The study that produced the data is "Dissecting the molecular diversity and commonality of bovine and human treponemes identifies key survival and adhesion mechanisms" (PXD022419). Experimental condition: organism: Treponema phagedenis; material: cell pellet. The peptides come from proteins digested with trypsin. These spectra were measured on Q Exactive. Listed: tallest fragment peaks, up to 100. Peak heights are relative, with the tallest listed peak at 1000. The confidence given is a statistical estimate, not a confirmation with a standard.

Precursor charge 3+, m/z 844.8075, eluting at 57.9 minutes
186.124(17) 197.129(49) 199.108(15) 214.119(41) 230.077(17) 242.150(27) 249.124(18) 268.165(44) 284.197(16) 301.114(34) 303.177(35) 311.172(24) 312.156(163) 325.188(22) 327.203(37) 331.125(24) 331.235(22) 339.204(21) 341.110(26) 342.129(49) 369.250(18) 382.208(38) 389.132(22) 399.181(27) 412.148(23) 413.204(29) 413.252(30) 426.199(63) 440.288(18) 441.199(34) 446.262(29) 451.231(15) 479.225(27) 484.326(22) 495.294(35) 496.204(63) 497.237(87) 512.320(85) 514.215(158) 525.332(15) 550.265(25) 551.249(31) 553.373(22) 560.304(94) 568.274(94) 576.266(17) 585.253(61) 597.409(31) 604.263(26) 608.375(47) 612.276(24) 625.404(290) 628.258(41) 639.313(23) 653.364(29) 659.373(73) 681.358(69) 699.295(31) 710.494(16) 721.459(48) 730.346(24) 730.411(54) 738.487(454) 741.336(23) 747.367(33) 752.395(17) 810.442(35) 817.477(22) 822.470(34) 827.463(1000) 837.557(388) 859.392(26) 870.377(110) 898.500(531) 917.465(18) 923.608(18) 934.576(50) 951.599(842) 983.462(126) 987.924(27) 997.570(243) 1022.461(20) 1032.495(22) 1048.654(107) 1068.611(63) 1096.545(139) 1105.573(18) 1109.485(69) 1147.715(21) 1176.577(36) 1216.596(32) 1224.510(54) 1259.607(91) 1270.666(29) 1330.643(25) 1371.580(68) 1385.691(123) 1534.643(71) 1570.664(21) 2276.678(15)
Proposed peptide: (+57.02)-KVQVLIVNPVDSDAVAPAVNDAIK
ID confidence: 55%
Runners-up: K(+57.02)VQVLIVNPVDSDAVAPAVNDAIK (prob. 35%)
Interpreted peaks, assuming the first:
- 186.124: b1
- 197.129: internal-PV
- 214.119: internal-VN
- 230.077: internal-ND
- 242.150: internal-AVA
- 268.165: b2-NH3
- 301.114: internal-NDA
- 311.172: internal-VNP
- 312.156: internal-PVD
- 327.203: internal-VQV
- 331.235: y3
- 339.204: internal-AVAP
- 382.208: internal-PAVN
- 389.132: internal-DSDA
- 413.252: b3
- 426.199: internal-NPVD
- 440.288: internal-VQVL
- 446.262: y4
- 484.326: a4
- 495.294: b4-NH3
- 497.237: internal-PAVND
- 512.320: b4
- 514.215: internal-PVDSD
- 560.304: y5
- 568.274: internal-PAVNDA
- 585.253: internal-PVDSDA
- 597.409: a5
- 608.375: b5-NH3
- 625.404: b5
- 659.373: y6
- 710.494: a6
- 721.459: b6-NH3
- 730.411: y7
- 738.487: b6
- 810.442: y8-NH3
- 827.463: y8
- 837.557: b7
- 898.500: y9
- 923.608: a8
- 934.576: b8-NH3
- 951.599: b8
- 997.570: y10
- 1048.654: b9
- 1068.611: y11
- 1147.715: b10
- 1270.666: y13
- 1385.691: y14